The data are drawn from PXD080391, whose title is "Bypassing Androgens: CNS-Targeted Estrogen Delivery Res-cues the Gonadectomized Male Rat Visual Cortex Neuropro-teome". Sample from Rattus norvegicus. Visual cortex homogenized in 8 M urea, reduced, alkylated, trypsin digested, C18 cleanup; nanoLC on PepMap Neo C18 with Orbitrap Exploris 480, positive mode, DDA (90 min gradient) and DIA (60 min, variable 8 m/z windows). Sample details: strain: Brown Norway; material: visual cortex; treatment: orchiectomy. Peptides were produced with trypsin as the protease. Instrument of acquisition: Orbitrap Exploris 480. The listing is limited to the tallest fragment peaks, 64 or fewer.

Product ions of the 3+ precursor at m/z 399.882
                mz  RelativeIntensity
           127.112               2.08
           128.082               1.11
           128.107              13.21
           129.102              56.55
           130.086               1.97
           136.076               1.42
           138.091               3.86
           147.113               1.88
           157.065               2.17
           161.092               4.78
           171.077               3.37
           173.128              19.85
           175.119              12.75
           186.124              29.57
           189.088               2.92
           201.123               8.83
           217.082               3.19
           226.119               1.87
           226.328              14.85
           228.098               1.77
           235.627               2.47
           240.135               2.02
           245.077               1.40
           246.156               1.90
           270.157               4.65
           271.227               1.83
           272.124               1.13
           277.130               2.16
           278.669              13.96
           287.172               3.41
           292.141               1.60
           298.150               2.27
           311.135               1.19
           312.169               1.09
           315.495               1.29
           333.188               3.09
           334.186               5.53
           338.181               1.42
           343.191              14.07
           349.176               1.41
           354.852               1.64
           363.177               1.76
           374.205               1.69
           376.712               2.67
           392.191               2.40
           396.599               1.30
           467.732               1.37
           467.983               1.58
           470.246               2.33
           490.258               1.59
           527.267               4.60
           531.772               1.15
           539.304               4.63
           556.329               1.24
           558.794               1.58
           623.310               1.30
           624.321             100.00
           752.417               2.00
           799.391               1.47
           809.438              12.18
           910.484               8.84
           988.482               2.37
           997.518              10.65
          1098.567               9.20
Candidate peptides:
- VTSTGKPGHASR - near certain
Modified residues: none; Calculated monoisotopic mass: 1196.6262 Da; Bonds covered: 10 of 11; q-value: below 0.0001; Order taken from the database: A10-S11
Labelled peaks: 175.12: y1 +R; 333.19: y3 +AS; 470.25: y4 +H; 235.63: y4^2+; 527.27: y5 +G; 624.32: y6 +P; 752.42: y7 +K; 376.71: y7^2+; 809.44: y8 +G; 910.48: y9 +T; 997.52: y10 +S; 1098.57: y11 +T; 201.12: b2 +VT; 490.26: y10-H2O^2+; 173.13: a2; 161.09: int TS-CO; 171.08: int TS-H2O; 186.12: int GK; 189.09: int TS; 287.17: int TGK; 292.14: int PGH; 363.18: int PGHA; 374.21: int STGK